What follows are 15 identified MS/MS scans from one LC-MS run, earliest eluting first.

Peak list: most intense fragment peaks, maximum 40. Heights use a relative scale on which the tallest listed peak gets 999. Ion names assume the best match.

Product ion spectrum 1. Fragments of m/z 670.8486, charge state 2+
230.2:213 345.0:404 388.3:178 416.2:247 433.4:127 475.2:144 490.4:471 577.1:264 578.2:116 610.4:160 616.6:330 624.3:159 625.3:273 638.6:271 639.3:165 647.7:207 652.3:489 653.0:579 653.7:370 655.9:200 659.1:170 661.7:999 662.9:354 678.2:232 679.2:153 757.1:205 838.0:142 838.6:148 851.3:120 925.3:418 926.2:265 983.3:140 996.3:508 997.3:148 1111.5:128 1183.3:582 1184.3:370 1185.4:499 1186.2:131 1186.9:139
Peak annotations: 433.4 -> y2, 490.4 -> y3, 577.1 -> y4, 678.2 -> y5, 838.0 -> y6, 925.3 -> y7, 996.3 -> y8, 345.0 -> b1, 662.9 -> b4, 851.3 -> b6, 475.2 -> a3, 416.2 -> b2 or y2-NH3, 661.7 -> precursor-H2O++, 578.2 -> y4 13C, 926.2 -> y7 13C, 997.3 -> y8 13C
Peptide: (+229.16)-DASC(+57.02)TSGGK(+229.16)
Certainty: 99%
Mass error: +1.4 ppm

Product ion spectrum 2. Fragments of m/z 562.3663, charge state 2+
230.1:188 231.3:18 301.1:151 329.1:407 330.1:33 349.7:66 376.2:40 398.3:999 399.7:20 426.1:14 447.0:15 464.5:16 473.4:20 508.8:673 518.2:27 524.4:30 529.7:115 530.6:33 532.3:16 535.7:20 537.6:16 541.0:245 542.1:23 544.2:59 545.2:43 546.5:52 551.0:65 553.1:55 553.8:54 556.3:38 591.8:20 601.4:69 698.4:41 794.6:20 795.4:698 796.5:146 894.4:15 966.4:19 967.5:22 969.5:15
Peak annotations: 376.2 -> y1, 544.2 -> y3, 601.4 -> y4, 698.4 -> y5, 349.7 -> y5++, 795.4 -> y6, 329.1 -> b1, 398.3 -> a2, 301.1 -> a1 or y4++, 796.5 -> y6 13C
Peptide: (+229.16)-VPPGPAK(+229.16)
Certainty: 98%
Mass error: +1.2 ppm

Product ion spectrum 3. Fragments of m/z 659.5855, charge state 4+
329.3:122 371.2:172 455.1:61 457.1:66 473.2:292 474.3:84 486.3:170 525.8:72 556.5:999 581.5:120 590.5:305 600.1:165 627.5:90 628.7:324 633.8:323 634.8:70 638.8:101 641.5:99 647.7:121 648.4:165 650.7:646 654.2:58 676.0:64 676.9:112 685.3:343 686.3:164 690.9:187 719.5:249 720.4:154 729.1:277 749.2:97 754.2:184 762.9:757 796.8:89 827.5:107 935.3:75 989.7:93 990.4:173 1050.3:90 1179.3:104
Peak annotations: 473.2 -> y2, 329.3 -> y4++, 556.5 -> y6++, 600.1 -> y7++, 628.7 -> y8++, 685.3 -> y10++, 729.1 -> y11++, 935.3 -> b7, 1050.3 -> b8, 525.8 -> b8++, 1179.3 -> b9, 590.5 -> b9++, 633.8 -> b10++, 690.9 -> b12++, 719.5 -> b13++, 762.9 -> b14++, 990.4 -> b16++, 474.3 -> y2 13C
Peptide: (+229.16)-AMGDEDSDESGGGSPK(+229.16)PSPK(+229.16)
Certainty: 99%
Mass error: +2.9 ppm

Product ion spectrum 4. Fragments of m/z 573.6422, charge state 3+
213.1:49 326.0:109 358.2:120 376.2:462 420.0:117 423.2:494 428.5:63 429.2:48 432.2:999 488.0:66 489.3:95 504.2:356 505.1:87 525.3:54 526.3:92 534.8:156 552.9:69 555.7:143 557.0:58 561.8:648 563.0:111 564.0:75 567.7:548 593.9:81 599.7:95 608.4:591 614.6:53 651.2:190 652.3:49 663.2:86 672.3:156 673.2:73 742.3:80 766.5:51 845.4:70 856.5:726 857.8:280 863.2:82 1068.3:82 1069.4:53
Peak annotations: 376.2 -> y1, 504.2 -> y2, 651.2 -> y3, 326.0 -> y3++, 766.5 -> y4, 863.2 -> y5, 432.2 -> y5++, 489.3 -> y6++, 742.3 -> b5, 856.5 -> b6, 428.5 -> b6++, 1068.3 -> b8, 534.8 -> b8++, 608.4 -> b9++, 845.4 -> y5-H2O, 423.2 -> y5-H2O++, 663.2 -> b10-H2O++, 358.2 -> b1 or y1-H2O, 420.0 -> b6-H2O++ or b6-NH3++, 672.3 -> b10++ or y10-H2O++, 567.7 -> precursor-H2O+++, 505.1 -> y2 13C, 652.3 -> y3 13C, 1069.4 -> b8 13C
Peptide: (+229.16)-QPEGTNPDFQK(+229.16)
Certainty: 99%
Mass error: +0.4 ppm

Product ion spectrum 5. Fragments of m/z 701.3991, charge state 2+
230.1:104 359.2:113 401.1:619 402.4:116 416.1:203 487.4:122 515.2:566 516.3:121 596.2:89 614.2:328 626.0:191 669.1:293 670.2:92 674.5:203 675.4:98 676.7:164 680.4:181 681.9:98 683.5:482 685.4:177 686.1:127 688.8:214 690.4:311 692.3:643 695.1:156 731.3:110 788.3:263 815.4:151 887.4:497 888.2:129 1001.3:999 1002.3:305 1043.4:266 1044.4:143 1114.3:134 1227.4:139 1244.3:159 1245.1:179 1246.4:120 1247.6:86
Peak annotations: 401.1 -> y3, 731.3 -> y7, 788.3 -> y8, 887.4 -> y9, 1043.4 -> y11, 359.2 -> b1, 416.1 -> b2, 515.2 -> b3, 614.2 -> b4, 815.4 -> b7, 1001.3 -> b9, 1227.4 -> b11, 596.2 -> b4-H2O, 692.3 -> precursor-H2O++, 888.2 -> y9 13C, 1002.3 -> b9 13C, 1044.4 -> y11 13C
Peptide: (+229.16)-EGVVGGSADLIR
Certainty: 99%
Mass error: +0.7 ppm

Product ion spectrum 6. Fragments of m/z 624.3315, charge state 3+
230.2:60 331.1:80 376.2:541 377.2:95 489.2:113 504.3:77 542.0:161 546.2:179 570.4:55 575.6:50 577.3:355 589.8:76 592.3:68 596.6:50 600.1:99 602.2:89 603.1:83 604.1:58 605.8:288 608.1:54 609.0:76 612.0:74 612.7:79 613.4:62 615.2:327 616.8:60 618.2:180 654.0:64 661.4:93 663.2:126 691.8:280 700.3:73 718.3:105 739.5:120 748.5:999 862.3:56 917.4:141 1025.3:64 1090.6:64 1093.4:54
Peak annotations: 376.2 -> y1, 546.2 -> y3, 661.4 -> y4, 331.1 -> y4++, 718.3 -> y5, 862.3 -> b6, 1025.3 -> b7, 542.0 -> b8++, 577.3 -> b9++, 605.8 -> b10++, 663.2 -> b11++, 691.8 -> b12++, 748.5 -> b13++, 700.3 -> y5-H2O, 504.3 -> b7-H2O++, 739.5 -> b13-H2O++, 489.2 -> y2 or a3, 377.2 -> y1 13C
Peptide: (+229.16)-SSLEDTYGAGDGLK(+229.16)
Certainty: 99%
Mass error: +0.1 ppm

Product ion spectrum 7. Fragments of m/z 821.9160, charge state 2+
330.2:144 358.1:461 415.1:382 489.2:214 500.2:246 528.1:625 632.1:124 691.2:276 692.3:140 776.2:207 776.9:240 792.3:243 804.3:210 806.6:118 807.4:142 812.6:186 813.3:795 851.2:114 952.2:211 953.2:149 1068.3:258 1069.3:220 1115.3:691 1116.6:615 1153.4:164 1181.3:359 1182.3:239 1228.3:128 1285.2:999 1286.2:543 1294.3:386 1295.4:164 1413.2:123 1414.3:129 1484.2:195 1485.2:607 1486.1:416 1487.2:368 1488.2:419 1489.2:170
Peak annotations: 632.1 -> y6, 792.3 -> y7, 952.2 -> y8, 1115.3 -> y9, 1228.3 -> y10, 358.1 -> b1, 415.1 -> b2, 528.1 -> b3, 691.2 -> b4, 851.2 -> b5, 1068.3 -> b7, 1181.3 -> b8, 500.2 -> a3, 1153.4 -> a8, 812.6 -> precursor-H2O++, 692.3 -> b4 13C, 953.2 -> y8 13C, 1069.3 -> b7 13C, 1182.3 -> b8 13C
Peptide: (+229.16)-QGIYC(+57.02)C(+57.02)GLLSSR
Certainty: 99%
Mass error: +0.3 ppm

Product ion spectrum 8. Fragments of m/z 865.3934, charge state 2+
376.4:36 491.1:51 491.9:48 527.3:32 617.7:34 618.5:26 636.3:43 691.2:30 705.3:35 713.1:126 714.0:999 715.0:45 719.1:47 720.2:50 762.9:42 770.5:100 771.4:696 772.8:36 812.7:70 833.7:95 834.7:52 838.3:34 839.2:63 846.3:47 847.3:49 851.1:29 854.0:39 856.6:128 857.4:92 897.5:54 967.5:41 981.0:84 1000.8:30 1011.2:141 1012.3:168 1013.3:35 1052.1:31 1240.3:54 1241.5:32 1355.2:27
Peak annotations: 376.4 -> y1, 491.1 -> y2, 897.5 -> y5, 1011.2 -> y6, 713.1 -> y10++, 770.5 -> y11++, 719.1 -> b6, 720.2 -> y4-NH3, 691.2 -> a6
Peptide: (+42.01)-M(+15.99)DPPGYNC(+57.02)FVDK(+229.16)
Certainty: 99%
Mass error: +1.9 ppm

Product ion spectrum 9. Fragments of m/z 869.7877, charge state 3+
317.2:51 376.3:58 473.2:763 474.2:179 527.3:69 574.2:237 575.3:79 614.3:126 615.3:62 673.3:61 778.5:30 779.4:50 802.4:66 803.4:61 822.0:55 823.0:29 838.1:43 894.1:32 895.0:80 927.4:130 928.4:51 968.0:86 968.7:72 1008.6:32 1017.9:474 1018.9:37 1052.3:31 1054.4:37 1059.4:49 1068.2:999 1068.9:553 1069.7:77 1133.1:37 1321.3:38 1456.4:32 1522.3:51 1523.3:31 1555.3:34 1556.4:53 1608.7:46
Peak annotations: 376.3 -> y1, 473.2 -> y2, 574.2 -> y3, 673.3 -> y4, 802.4 -> y5, 317.2 -> b1, 527.3 -> b3, 614.3 -> b4, 927.4 -> b7, 1456.4 -> b12, 778.5 -> b13++, 822.0 -> b14++, 968.0 -> b16++, 1017.9 -> b17++, 1068.2 -> b18++, 1008.6 -> b17-H2O++, 474.2 -> y2 13C, 575.3 -> y3 13C, 615.3 -> b4 13C, 928.4 -> b7 13C
Peptide: (+229.16)-SPLSPDTPSSEEVSYEVTPK(+229.16)
Certainty: 99%
Mass error: +1.7 ppm

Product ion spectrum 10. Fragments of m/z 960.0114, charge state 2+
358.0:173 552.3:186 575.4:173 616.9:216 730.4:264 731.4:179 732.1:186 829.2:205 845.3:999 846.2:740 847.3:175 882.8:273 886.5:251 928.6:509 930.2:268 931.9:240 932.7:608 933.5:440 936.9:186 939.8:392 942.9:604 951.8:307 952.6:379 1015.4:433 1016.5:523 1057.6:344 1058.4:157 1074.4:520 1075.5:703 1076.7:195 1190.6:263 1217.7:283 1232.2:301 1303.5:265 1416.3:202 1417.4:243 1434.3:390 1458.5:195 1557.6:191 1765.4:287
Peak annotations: 575.4 -> y5, 1074.4 -> y9, 358.0 -> b1, 730.4 -> b4, 845.3 -> b5, 951.8 -> precursor-NH3++
Peptide: (+229.16)-QQMLDQEELLVSTR
Certainty: 90%
Mass error: +2.6 ppm

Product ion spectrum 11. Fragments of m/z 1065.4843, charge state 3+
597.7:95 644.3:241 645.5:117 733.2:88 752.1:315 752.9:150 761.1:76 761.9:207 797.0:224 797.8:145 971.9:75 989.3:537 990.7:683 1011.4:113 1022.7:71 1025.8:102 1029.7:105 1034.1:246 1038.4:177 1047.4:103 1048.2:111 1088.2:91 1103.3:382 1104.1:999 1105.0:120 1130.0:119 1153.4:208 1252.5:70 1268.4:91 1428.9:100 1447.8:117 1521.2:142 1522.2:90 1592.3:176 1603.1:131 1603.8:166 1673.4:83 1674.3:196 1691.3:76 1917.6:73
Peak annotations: 644.3 -> y5, 1252.5 -> y10, 761.1 -> y13++, 1592.3 -> y14, 797.0 -> y14++, 1103.3 -> y20++, 1153.4 -> y21++, 989.3 -> b7, 971.9 -> b17++, 752.1 -> y13-H2O++ or b12++, 645.5 -> y5 13C
Peptide: (+229.16)-MSAQENVPVM(+15.99)NGVAGPDSEDYNPWADR
Certainty: 90%
Mass error: +0.8 ppm

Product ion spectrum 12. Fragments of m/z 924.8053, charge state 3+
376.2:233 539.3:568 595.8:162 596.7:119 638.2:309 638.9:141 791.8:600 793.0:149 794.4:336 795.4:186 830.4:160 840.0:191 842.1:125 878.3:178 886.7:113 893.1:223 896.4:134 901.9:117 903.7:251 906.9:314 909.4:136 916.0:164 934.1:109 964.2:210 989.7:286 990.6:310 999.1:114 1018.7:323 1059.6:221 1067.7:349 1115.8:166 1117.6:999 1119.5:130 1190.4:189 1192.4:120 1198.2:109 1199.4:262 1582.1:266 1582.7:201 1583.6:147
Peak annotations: 376.2 -> y1, 539.3 -> y2, 638.2 -> y3, 794.4 -> y5, 595.8 -> y9++, 903.7 -> y14++, 1582.7 -> b13, 791.8 -> b13++, 989.7 -> b17++, 1018.7 -> b18++, 1067.7 -> b19++, 1117.6 -> b20++, 1199.4 -> b21++, 830.4 -> y13-H2O++, 1192.4 -> b10-H2O, 795.4 -> y5 13C, 1583.6 -> b13 13C
Peptide: (+229.16)-ATYGGLSSEDENEPEGLGVVYK(+229.16)
Certainty: 90%
Mass error: +1.2 ppm

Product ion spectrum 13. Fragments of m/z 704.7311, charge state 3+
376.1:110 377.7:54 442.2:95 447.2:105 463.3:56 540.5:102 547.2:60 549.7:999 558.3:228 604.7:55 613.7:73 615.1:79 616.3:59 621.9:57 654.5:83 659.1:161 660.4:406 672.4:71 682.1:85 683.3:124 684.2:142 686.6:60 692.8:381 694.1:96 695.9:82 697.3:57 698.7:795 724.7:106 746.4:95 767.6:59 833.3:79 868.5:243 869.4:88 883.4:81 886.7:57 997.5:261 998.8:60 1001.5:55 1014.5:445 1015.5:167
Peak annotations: 376.1 -> y1, 463.3 -> y2, 746.4 -> y5, 833.3 -> y6, 1001.5 -> y8, 549.7 -> y9++, 615.1 -> y10++, 377.7 -> b5++, 883.4 -> b6, 442.2 -> b6++, 1014.5 -> b7, 604.7 -> b9++, 684.2 -> b11++, 547.2 -> b8-H2O++, 698.7 -> precursor-H2O+++, 1015.5 -> b7 13C
Peptide: (+229.16)-SIPNLEMPPASSPVSK(+229.16)
Certainty: 99%
Mass error: +0.6 ppm

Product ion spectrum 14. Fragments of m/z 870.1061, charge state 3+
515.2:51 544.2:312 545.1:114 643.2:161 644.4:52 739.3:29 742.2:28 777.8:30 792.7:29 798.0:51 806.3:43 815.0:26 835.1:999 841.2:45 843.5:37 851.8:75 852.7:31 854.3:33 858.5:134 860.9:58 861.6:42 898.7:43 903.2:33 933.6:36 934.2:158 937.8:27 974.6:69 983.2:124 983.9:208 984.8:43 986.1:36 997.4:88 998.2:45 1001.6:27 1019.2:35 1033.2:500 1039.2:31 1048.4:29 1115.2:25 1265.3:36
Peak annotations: 544.2 -> y5, 643.2 -> y6, 742.2 -> y7, 1001.6 -> y10, 777.8 -> y15++, 806.3 -> y16++, 515.2 -> b3, 997.4 -> b8, 934.2 -> b17++, 983.9 -> b18++, 1033.2 -> b19++, 545.1 -> y5 13C, 644.4 -> y6 13C, 998.2 -> b8 13C
Peptide: (+229.16)-GPMPSGIQGPNPMNMGAVVPQGSR
Certainty: 90%
Mass error: +1.6 ppm

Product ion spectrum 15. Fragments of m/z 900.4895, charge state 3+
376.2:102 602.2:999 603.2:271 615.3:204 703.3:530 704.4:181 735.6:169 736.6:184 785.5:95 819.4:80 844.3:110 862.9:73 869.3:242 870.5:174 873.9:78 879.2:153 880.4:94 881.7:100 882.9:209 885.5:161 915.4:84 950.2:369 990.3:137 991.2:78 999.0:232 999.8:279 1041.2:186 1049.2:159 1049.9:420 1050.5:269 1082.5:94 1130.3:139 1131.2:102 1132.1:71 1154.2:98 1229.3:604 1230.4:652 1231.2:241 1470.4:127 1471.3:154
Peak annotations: 376.2 -> y1, 602.2 -> y3, 703.3 -> y4, 1470.4 -> y11, 735.6 -> y11++, 785.5 -> y12++, 844.3 -> b6, 915.4 -> b7, 1130.3 -> b9, 1229.3 -> b10, 615.3 -> b10++, 885.5 -> b15++, 999.0 -> b17++, 1049.9 -> b18++, 603.2 -> y3 13C, 704.4 -> y4 13C, 1131.2 -> b9 13C
Peptide: (+229.16)-SLEGEVASQVPNTLNEVTPEK(+229.16)
Certainty: 90%
Mass error: +1.3 ppm

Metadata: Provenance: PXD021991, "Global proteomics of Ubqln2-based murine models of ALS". The study's record names Homo sapiens and Mus musculus. The digestion used trypsin. Fragmented by CID. MS2 resolution: low (0.5 m/z tolerance).